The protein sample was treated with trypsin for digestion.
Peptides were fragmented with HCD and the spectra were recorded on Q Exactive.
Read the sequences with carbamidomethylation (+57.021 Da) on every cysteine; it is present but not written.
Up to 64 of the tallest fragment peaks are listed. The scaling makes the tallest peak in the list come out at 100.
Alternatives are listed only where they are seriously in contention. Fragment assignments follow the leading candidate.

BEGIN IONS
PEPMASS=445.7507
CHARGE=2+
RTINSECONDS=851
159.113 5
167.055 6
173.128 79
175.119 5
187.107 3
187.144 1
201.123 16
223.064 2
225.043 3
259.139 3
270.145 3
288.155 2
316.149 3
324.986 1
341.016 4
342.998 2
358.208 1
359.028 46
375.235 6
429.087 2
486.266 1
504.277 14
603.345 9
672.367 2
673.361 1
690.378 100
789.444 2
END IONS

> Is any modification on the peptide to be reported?
No, nothing to report.

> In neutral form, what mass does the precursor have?
889.487 Da = 2 × (m/z − 1.00728).

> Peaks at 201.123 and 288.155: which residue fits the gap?
The observed gap, 87.032, agrees with the residue mass of serine (S), 87.032.

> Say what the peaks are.
175.119 -> y1 | 375.235 -> y3 | 504.277 -> y4 | 603.345 -> y5 | 690.378 -> y6 | 789.444 -> y7 | 201.123 -> b2 | 288.155 -> b3 | 259.139 -> y2-17 | 358.208 -> y3-17 | 486.266 -> y4-18 | 672.367 -> y6-18 | 270.145 -> b3-18 | 173.128 -> a2 | 159.113 -> int(VS-28) | 187.107 -> int(VS) | 316.149 -> int(SVE)

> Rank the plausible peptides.
TVSVEVTR (0.99)

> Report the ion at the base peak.
The ion y6 accounts for m/z 690.378: the last 6 residues (SVEVTR), charge 1+.

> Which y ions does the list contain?
y1, y3, y4, y5, y6 and y7.

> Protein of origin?
Small ribosomal subunit protein uS17c (LOC104227633, A0A1U7WLQ4, Nicotiana sylvestris), residues 73 to 80; it is shared, with other genes numbering 1.